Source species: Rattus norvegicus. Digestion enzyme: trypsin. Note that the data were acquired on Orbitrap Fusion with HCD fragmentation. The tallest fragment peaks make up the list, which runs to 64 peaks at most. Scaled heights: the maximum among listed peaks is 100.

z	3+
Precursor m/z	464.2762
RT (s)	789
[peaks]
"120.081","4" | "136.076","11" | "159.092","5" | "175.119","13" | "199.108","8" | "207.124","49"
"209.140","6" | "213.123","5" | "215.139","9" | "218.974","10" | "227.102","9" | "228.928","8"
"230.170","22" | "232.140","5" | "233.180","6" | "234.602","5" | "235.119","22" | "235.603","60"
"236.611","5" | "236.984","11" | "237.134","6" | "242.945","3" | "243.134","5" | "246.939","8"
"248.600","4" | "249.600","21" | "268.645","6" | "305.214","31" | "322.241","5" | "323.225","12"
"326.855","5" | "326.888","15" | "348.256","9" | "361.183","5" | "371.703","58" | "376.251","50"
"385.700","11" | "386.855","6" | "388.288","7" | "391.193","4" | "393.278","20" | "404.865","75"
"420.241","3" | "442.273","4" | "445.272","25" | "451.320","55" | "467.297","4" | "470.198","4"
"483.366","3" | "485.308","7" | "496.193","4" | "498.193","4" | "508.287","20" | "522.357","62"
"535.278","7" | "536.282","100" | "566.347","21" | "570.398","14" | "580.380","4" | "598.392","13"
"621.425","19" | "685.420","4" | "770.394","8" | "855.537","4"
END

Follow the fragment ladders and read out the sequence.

The 3+ precursor at m/z 464.2762 corresponds to a neutral mass of 1389.807 Da.

y series, read from the C-terminus, starting from water plus a proton (19.018):
y1 451.320: +432.302 = K(+304.21)
y2 522.357: +71.037 = A
y3 621.425: +99.068 = V
y5 855.537: +234.112 = a gap, perhaps A + Y, or F + S, or H + P
From the final y ion to the whole peptide (MH+): 535.28 = a gap, perhaps A + C(+57.02), after taking off the terminal +304.21

b series, read from the N-terminus, beginning at a proton (1.007):
b1 376.251: +375.244 = A with the terminal +304.21
b2 536.282: +160.031 = C(+57.02)
b4 770.394: +234.112 = a gap, perhaps A + Y, or F + S, or H + P
Remaining mass between the last b ion and MH+ - H2O: 602.41 = unidentified residues

Together the steps give [+304.2071]-AC[+57.0215]<234.112>VAK[+304.2071], with each open stretch written as its mass.

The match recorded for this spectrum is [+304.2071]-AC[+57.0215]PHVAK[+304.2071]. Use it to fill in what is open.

The gap of 234.112 is PH, calculated 234.112.
Its calculated mass is 1389.805 Da, and the precursor gives 1389.807.

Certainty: confident
Fragment annotation: 305.214 = whole tag, 348.256 = a1, 376.251 = b1, 385.700 = b4(2+), 451.320 = y1, 508.287 = y6(2+), 522.357 = y2, 536.282 = b2, 621.425 = y3, 770.394 = b4, 855.537 = y5